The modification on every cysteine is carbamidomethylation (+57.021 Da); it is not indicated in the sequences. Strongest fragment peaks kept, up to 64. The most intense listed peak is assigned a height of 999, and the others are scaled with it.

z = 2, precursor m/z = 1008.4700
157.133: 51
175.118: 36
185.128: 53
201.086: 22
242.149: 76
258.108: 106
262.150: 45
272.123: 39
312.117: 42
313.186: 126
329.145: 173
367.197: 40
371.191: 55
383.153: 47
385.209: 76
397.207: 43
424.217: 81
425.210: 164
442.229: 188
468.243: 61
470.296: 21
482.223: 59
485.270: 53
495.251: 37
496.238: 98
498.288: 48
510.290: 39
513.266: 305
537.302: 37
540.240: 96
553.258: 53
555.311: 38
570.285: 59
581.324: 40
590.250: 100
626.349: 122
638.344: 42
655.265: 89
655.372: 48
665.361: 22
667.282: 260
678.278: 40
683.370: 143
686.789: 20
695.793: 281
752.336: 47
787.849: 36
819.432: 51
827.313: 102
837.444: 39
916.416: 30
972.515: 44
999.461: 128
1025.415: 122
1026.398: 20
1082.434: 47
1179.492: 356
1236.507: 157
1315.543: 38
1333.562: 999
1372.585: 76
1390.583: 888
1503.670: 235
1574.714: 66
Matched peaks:
* 175.118 = y1 +R
* 262.150 = y2 +S
* 425.210 = y3 +Y
* 540.240 = y4 +D
* 655.265 = y5 +D
* 827.313 = y7 +GD
* 1025.415 = y9 +PT
* 1082.434 = y10 +G
* 1179.492 = y11 +P
* 590.250 = y11++
* 1236.507 = y12 +G
* 1333.562 = y13 +P
* 667.282 = y13++
* 1390.583 = y14 +G
* 695.793 = y14++
* 1503.670 = y15 +L
* 752.336 = y15++
* 1574.714 = y16 +A
* 787.849 = y16++
* 185.128 = b2 +AL
* 313.186 = b3 +Q
* 442.229 = b4 +E
* 513.266 = b5 +A
* 626.349 = b6 +L
* 683.370 = b7 +G
* 837.444 = b9 +PG
* 1315.543 = y13-H2O
* 686.789 = y14-H2O++
* 424.217 = b4-H2O
* 495.251 = b5-H2O
* 496.238 = b5-NH3
* 665.361 = b7-H2O
* 819.432 = b9-H2O
* 157.133 = a2
* 485.270 = a5
* 655.372 = a7
* 999.461 = prec-H2O++
* 201.086 = internal EA
* 242.149 = internal LQ
* 258.108 = internal QE
* 329.145 = internal QEA
* 371.191 = internal LQE
Candidate: ALQEALGPGPGPTGDDDYSR
Confidence: 0.99
Elemental formula: C85H130N24O33
Calculated monoisotopic mass: 2014.9232 Da
Error: +1.1 ppm
Matched intensity: 86%
Cleavages seen: 16 of 19
Organism: Homo sapiens
Neutral mass: 2014.925 Da
Order taken from the database: A1-L2, P12-T13, G14-D15

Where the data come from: Biological source: Homo sapiens. Fragmentation | HCD.